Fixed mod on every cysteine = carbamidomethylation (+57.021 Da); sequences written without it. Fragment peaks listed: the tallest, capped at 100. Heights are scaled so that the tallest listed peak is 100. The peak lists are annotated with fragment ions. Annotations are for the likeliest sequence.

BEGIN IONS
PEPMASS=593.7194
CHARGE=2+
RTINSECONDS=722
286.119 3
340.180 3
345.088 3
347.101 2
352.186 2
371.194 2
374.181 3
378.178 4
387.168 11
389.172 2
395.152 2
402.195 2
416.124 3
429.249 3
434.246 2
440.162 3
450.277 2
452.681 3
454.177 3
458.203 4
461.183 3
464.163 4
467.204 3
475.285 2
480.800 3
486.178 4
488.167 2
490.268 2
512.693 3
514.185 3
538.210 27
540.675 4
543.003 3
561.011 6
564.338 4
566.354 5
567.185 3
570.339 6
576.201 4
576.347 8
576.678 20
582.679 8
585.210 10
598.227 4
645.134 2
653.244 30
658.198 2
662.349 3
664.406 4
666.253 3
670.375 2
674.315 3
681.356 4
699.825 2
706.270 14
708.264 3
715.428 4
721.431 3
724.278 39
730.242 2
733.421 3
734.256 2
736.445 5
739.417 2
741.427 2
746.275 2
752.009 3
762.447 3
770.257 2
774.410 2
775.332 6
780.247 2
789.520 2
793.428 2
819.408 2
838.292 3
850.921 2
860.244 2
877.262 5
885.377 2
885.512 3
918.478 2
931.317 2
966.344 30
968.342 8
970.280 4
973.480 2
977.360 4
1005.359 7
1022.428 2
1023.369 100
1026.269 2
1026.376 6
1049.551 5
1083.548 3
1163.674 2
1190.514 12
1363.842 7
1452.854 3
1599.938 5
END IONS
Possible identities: unidentified
Neutral mass: 1185.424 Da

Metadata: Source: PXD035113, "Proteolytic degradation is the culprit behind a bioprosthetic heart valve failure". Sample source (organism): Homo sapiens. Digest: trypsin. Acquired on maXis.